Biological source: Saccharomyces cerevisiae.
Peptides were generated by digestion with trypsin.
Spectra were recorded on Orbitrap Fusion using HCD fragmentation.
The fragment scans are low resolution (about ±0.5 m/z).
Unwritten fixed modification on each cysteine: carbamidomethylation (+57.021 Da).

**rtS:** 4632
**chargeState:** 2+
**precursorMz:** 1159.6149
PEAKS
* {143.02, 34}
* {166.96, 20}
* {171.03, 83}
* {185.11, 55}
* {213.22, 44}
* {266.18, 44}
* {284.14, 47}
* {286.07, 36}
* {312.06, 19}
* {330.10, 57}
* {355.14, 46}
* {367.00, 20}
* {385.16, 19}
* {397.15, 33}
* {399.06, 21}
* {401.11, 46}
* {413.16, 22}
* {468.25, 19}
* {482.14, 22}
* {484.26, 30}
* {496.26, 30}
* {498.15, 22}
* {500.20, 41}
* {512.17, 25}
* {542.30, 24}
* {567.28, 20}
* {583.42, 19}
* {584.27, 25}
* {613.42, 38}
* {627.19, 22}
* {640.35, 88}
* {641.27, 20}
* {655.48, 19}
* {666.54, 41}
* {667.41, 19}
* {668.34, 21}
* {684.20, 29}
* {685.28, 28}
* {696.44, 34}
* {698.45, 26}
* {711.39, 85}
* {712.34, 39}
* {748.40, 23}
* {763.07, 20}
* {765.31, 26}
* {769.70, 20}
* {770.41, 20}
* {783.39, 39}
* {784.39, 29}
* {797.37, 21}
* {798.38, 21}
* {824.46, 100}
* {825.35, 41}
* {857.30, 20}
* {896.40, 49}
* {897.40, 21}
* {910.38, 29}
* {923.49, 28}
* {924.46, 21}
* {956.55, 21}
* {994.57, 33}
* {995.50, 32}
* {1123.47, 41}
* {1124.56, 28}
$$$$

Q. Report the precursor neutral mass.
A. 2317.215 Da, calculated as (m/z − 1.00728) × 2.

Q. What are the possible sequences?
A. VAVDDPSVLAEVEAVLAGVEAEK(+8), secure

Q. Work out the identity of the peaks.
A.
  284.14 y(2)
  355.14 y(3)
  484.26 y(4)
  583.42 y(5)
  640.35 y(6)
  711.39 y(7)
  824.46 y(8)
  923.49 y(9)
  994.57 y(10)
  1123.47 y(11)
  171.03 b(2)
  385.16 b(4)
  500.20 b(5)
  684.20 b(7)
  783.39 b(8)
  896.40 b(9)
  482.14 b(5)-H2O
  765.31 b(8)-H2O
  143.02 a(2)
  641.27 y(6) M+1
  712.34 y(7) M+1
  825.35 y(8) M+1
  897.40 b(9) M+1
  924.46 y(9) M+1
  1124.56 y(11) M+1

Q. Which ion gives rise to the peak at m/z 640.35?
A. The peak at m/z 640.35 belongs to y(6), i.e. the last 6 residues (GVEAEK), charge 1+.

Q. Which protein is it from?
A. High-affinity hexose transporter HXT6 (HXT6, P39003), residues 282 to 304; number of other genes with the same peptide: 1.

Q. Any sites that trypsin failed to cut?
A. No missed cleavages.

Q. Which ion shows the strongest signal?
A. mz=824.46; ion=y(8); description=the last 8 residues (LAGVEAEK), charge 1+